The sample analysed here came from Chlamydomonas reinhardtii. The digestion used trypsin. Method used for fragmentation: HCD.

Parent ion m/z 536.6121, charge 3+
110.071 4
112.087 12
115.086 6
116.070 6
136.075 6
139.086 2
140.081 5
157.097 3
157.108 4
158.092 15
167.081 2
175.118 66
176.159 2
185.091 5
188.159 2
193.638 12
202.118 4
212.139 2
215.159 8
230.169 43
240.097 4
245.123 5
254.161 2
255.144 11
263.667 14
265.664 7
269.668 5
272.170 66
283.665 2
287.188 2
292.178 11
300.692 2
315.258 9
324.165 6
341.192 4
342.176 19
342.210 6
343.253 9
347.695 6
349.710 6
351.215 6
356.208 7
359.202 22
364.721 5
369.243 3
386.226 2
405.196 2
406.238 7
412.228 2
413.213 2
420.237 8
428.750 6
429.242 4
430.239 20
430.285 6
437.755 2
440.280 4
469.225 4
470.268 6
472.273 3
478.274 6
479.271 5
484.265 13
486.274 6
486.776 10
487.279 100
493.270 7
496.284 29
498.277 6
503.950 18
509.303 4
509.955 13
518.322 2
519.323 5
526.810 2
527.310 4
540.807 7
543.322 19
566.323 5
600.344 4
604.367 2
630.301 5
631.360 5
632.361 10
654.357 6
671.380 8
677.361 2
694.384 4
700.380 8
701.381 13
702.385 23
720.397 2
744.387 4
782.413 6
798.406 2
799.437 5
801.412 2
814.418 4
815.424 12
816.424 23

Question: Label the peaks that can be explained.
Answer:
175.12: y1+ +R
359.20: y3+ +PS
430.24: y4+ +A
543.32: y5+ +L
671.38: y6+ +Q
799.44: y7+ +Q
193.64: b1++ +(tmt)-R
405.20: b5++
469.23: b6++ +Q
157.11: y1-H2O+
158.09: y1-NH3+
245.12: y2-NH3+
341.19: y3-H2O+
342.18: y3-NH3+
412.23: y4-H2O+
413.21: y4-NH3+
654.36: y6-NH3+
782.41: y7-NH3+
440.28: b2-NH3+
263.67: b3-H3PO4++
292.18: b4-H3PO4++
356.21: b5-H3PO4++
420.24: b6-H3PO4++
484.27: b7-H3PO4++
540.81: b8-H3PO4++
503.95: precursor-H3PO4+++
112.09: imm. R-NH3
230.17: intact tag

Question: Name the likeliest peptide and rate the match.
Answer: (tmt)-RAS(ph)GQQQLAPSR - 98%